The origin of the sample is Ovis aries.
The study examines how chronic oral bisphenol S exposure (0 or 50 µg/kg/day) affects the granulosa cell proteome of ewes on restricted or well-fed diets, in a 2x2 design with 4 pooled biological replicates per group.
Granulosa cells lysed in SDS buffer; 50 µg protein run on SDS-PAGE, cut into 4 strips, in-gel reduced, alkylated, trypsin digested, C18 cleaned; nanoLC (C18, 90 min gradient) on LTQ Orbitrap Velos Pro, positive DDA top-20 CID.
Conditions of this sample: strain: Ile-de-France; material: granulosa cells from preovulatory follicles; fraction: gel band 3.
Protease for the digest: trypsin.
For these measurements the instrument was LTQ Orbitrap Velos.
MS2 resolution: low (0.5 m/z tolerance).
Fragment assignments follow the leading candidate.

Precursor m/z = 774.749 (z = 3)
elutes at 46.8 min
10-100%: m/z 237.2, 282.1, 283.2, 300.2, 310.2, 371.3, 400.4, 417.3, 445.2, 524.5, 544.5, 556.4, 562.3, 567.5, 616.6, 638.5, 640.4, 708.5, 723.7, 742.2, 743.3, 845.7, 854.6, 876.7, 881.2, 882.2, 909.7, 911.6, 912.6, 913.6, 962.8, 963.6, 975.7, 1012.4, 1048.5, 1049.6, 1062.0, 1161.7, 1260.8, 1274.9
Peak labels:
y2: 310.2
y5: 567.5
y8: 854.6
y9: 911.6
y10: 1048.5
y12: 1260.8
y14(2+): 723.7
y16(2+): 845.7
y17(2+): 881.2
y18(2+): 962.8
y19(2+): 1012.4
y20(2+): 1062.0
b3: 300.2
b5: 562.3
b12: 1274.9
a4: 371.3
y11 or b11: 1161.7
y9 iso1: 912.6
y10 iso1: 1049.6
Best candidate: VTVVYAEDGKVLHGSTVASVYK
Estimated probability: 99%
Modifications: none
Intensity explained: 61%